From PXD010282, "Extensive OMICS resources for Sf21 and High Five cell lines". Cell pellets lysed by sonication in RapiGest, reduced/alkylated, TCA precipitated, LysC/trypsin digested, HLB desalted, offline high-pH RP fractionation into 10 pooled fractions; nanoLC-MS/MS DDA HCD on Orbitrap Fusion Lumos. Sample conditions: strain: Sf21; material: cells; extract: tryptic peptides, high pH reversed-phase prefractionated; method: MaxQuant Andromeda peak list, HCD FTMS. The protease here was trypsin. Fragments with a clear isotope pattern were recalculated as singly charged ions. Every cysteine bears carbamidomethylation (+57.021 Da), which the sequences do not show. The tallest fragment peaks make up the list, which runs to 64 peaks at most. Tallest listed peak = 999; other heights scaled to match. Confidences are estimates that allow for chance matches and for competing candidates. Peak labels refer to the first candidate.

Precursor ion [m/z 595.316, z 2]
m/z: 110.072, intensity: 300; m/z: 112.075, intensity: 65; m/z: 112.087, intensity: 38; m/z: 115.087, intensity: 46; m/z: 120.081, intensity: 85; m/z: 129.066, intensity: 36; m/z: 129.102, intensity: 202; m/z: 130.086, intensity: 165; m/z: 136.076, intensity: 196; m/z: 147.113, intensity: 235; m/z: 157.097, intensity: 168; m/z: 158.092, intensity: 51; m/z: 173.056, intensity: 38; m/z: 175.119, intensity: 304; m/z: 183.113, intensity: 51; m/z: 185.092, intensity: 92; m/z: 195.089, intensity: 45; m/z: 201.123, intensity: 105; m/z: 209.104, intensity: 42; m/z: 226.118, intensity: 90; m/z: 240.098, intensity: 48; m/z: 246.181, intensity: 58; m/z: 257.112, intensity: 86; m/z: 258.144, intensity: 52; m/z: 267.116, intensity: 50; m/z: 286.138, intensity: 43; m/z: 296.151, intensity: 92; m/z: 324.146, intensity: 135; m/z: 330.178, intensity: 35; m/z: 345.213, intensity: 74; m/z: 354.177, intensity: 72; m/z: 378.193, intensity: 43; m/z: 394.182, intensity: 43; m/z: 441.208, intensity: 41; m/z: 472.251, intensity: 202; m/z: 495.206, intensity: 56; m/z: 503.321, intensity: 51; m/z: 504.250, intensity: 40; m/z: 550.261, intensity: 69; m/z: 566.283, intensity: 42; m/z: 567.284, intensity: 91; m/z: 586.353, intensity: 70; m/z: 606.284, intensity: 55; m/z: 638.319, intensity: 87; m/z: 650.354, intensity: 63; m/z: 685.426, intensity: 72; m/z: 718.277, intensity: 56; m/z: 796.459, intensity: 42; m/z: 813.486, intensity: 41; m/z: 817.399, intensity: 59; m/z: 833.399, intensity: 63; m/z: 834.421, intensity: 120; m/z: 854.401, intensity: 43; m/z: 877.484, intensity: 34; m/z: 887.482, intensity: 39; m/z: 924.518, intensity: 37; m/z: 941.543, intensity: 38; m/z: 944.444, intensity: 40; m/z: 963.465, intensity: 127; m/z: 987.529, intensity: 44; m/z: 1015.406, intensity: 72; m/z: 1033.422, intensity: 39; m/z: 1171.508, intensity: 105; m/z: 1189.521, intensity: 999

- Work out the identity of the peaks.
  147.113 (y1 +K), 246.181 (y2 +V), 503.321 (y5 +GSL), 650.354 (y6 +M(+15.99)), 877.484 (y8 +QV), 185.092 (b2 +SP), 441.208 (b4 +QQ), 944.444 (b9), 129.102 (y1-H2O), 130.086 (y1-NH3), 586.353 (y6-CH4SO), 685.426 (y7-CH4SO), 813.486 (y8-CH4SO), 941.543 (y9-CH4SO), 987.529 (y9-H2O), 157.097 (a2)

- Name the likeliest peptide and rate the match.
  SPQQVM(+15.99)GSLVK
Conf.: 0.99